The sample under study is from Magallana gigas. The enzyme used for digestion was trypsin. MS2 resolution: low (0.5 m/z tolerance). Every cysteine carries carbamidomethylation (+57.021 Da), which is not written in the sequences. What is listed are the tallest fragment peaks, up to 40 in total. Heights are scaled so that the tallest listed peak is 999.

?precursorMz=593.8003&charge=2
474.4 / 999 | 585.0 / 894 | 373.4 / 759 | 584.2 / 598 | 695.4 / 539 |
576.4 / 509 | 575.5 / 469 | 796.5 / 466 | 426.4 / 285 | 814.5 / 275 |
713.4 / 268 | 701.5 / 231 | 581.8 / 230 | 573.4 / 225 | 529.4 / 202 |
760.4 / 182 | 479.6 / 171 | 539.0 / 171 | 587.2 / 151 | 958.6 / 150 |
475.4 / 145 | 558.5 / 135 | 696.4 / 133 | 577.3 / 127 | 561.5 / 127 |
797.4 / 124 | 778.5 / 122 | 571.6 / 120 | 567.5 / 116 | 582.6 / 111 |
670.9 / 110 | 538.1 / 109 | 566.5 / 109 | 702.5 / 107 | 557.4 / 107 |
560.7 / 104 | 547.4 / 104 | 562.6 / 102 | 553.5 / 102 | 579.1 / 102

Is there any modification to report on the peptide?
No, none to report.

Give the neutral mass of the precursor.
Evaluating 2 × (m/z − 1.00728) gives 1185.586 Da.

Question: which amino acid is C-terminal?
Lysine, i.e. K.

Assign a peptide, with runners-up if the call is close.
* EVEQQVTPEK, 0.99

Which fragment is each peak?
373.4 y3; 474.4 y4; 573.4 y5; 701.5 y6; 958.6 y8; 529.4 y9++; 713.4 b6; 814.5 b7; 695.4 b6-H2O; 796.5 b7-H2O; 585.0 parent-H2O++; 475.4 y4 M+1; 702.5 y6 M+1

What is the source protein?
ELMO domain-containing protein (A0A8W8JMF7), residues 225 to 234; the same sequence is also encoded elsewhere (other genes: 3).

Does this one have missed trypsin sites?
None present.

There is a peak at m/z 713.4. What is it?
The peak at m/z 713.4 is b6: the first 6 residues (EVEQQV), charge 1+.